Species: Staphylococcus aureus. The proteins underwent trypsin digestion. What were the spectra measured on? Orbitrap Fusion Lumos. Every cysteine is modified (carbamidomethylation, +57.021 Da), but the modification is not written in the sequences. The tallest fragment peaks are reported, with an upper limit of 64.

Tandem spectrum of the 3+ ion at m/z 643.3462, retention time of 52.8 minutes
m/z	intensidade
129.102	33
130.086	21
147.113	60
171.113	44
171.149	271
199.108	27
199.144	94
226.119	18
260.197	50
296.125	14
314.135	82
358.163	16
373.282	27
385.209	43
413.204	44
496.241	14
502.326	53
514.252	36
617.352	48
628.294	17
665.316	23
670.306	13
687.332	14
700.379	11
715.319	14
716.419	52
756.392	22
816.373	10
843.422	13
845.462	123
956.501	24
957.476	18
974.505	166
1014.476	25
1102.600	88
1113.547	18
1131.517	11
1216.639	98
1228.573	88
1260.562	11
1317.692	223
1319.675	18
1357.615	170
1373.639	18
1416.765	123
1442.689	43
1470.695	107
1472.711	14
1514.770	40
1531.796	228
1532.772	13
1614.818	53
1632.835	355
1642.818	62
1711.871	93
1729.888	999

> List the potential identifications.
VVPTDVTNKEEVDELIK (99%)

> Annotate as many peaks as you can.
y1-H2O 129.10 | y1-NH3 130.09 | y1 147.11 | PT-CO internal 171.11 | a2 171.15 | PT internal 199.11 | b2 199.14 | y2 260.20 | PTD-H2O internal 296.13 | PTD internal 314.14 | EEV internal 358.16 | y3 373.28 | VPTD internal 413.20 | y4 502.33 | PTDVT internal 514.25 | y5 617.35 | PTDVTN internal 628.29 | y6 716.42 | y7 845.46 | y8-H2O 956.50 | y8-NH3 957.48 | y8 974.51 | y9 1102.60 | y10 1216.64 | y11 1317.69 | y12 1416.77 | y13-NH3 1514.77 | y13 1531.80 | y14-H2O 1614.82 | y14 1632.84 | y15-H2O 1711.87 | y15 1729.89